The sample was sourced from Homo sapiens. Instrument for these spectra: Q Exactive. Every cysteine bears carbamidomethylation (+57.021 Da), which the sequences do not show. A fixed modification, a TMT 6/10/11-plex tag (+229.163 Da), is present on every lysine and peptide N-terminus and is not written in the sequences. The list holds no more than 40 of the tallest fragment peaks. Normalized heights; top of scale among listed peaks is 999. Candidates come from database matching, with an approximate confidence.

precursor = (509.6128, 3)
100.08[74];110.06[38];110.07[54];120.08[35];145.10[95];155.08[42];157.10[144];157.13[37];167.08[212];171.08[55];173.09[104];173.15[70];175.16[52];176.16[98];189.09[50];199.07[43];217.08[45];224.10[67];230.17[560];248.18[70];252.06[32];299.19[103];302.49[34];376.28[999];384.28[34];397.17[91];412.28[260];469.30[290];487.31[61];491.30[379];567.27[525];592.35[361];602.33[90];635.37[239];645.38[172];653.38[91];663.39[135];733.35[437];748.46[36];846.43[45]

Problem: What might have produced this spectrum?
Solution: S[+79.9663]LGPSLATDK (confident)

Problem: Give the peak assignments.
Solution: 376.28 y1 | 491.30 y2 | 592.35 y3 | 663.39 y4 | 397.17 b1 | 567.27 b3 | 645.38 y4-H2O | 412.28 b2-H3PO4 | 469.30 b3-H3PO4 | 653.38 b5-H3PO4 | 733.35 b5-H2O | 846.43 b6-H2O | 145.10 int AT-CO | 155.08 int GP | 173.09 int AT | 189.09 int TD-CO | 199.07 int TD-H2O | 217.08 int TD | 230.17 intact tag

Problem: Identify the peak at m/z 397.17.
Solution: It is b1 at m/z 397.17: the first residue (S), charge 1+.